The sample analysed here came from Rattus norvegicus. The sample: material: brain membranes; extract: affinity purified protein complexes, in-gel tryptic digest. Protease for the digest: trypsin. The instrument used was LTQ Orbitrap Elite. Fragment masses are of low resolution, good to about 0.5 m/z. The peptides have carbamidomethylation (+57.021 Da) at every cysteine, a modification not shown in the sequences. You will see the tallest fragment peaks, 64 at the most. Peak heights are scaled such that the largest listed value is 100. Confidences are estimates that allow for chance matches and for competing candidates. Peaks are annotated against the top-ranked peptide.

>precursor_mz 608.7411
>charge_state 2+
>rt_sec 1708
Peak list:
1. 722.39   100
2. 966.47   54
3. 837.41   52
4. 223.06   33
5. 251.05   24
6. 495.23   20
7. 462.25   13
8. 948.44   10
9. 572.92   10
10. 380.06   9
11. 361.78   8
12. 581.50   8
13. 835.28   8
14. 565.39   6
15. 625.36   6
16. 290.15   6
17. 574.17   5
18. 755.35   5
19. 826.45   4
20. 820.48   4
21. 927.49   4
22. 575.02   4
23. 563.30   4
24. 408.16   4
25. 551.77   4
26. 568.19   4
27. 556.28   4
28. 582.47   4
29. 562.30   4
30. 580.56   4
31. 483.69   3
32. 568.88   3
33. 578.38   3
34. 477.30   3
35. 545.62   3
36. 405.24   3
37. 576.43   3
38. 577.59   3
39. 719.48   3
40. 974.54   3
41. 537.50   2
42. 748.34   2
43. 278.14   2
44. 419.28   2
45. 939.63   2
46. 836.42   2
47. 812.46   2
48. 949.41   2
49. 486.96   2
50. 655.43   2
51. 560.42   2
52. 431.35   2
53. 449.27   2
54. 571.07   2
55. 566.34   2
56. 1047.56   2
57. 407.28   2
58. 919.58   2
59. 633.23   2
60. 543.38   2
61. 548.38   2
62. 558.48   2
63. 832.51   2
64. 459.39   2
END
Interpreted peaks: 290.15 is y2 +DR, 405.24 is y3 +D, 462.25 is y4 +G, 625.36 is y5 +Y, 722.39 is y6 +P, 361.78 is y6^2+, 837.41 is y7 +D, 419.28 is y7^2+, 966.47 is y8 +E, 565.39 is y9^2+ +Y, 251.05 is b2 +SY, 380.06 is b3 +E, 495.23 is b4 +D, 755.35 is b6 +PY, 812.46 is b7 +G, 927.49 is b8 +D, 948.44 is y8-H2O, 477.30 is b4-H2O, 223.06 is a2
Proposed peptide: SYEDPYGDDR - very strong, 99%
PTMs: none
Cleavages seen: 8 of 9
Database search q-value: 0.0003
Order taken from the database: D9-R10